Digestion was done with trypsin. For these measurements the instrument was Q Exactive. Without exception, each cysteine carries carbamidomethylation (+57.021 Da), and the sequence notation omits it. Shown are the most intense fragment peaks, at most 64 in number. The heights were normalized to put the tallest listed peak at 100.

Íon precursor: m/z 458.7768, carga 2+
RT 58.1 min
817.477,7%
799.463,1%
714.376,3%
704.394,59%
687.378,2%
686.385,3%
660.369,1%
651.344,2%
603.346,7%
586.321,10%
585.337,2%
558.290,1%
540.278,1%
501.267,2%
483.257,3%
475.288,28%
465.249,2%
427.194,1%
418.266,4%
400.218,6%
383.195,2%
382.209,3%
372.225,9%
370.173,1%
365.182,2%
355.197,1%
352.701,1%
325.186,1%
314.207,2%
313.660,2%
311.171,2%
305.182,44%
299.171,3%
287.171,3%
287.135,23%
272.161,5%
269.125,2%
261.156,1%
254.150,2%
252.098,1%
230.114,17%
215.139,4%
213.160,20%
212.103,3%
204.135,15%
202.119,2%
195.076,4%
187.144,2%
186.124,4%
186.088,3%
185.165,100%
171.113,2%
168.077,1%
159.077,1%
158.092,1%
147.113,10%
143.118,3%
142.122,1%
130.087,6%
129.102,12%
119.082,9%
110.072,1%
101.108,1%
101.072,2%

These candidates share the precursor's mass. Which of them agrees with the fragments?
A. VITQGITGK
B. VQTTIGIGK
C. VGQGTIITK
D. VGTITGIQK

A, namely VITQGITGK. Ion types: b and y; matched: 11 for A, 3 for B, 2 for C and 2 for D.

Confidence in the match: almost certain
Assignments:
| m/z | ion |
|---|---|
| 101.072 | Q immonium |
| 101.108 | K immonium |
| 129.102 | y1-18 |
| 130.087 | y1-17 |
| 143.118 | internal GI-28 |
| 147.113 | y1 |
| 158.092 | internal QG-28 |
| 159.077 | internal TG |
| 171.113 | internal GI |
| 185.165 | a2 |
| 186.088 | internal QG |
| 186.124 | y2-18 |
| 187.144 | internal IT-28 |
| 202.119 | internal TQ-28 |
| 204.135 | y2 |
| 212.103 | internal TQ-18 |
| 213.160 | b2 |
| 215.139 | internal IT |
| 230.114 | internal TQ |
| 254.150 | internal GIT-18 |
| 269.125 | internal TQG-18 |
| 272.161 | internal GIT |
| 287.135 | internal TQG |
| 287.171 | y3-18 |
| 299.171 | internal QGI |
| 305.182 | y3 |
| 314.207 | b3 |
| 352.701 | y7^2 |
| 400.218 | internal ITQG |
| 418.266 | y4 |
| 475.288 | y5 |
| 585.337 | y6-18 |
| 586.321 | y6-17 |
| 603.346 | y6 |
| 686.385 | y7-18 |
| 704.394 | y7 |
| 799.463 | y8-18 |
| 817.477 | y8 |